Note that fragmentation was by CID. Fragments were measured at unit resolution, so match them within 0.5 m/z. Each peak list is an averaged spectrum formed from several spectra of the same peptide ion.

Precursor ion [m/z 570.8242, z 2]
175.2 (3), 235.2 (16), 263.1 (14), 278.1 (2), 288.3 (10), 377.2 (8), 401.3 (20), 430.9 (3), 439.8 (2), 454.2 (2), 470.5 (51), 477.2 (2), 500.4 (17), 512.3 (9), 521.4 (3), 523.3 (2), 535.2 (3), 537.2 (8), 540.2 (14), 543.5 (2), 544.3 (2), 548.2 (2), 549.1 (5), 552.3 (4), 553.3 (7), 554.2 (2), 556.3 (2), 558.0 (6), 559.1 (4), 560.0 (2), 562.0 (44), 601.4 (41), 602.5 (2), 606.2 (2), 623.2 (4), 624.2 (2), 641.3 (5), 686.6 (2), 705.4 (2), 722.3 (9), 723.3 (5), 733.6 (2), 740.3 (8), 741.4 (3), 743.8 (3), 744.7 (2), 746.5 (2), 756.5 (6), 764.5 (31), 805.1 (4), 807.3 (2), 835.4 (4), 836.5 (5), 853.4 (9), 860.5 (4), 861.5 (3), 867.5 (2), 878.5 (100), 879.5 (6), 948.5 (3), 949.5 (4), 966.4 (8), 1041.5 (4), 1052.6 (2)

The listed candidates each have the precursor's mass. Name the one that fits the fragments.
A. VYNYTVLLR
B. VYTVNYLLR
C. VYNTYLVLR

Candidate A, VYNYTVLLR.

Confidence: high
Fragment assignments:
ion	m/z
y1	175.2
a2	235.2
b2	263.1
y2	288.3
b3	377.2
y3	401.3
y4	500.4
y8-H2O^2+ or a4	512.3
y8^2+	521.4
b4	540.2
precursor-H2O^2+	562.0
y5	601.4
y5 iso1	602.5
b5-H2O	623.2
b5	641.3
b6-H2O	722.3
b6	740.3
b6 iso1	741.4
y6-H2O	746.5
y6	764.5
b7-H2O	835.4
b7-NH3	836.5
b7	853.4
y7-H2O	860.5
y7	878.5
y7 iso1	879.5
b8-H2O	948.5
b8-NH3	949.5
b8	966.4
y8	1041.5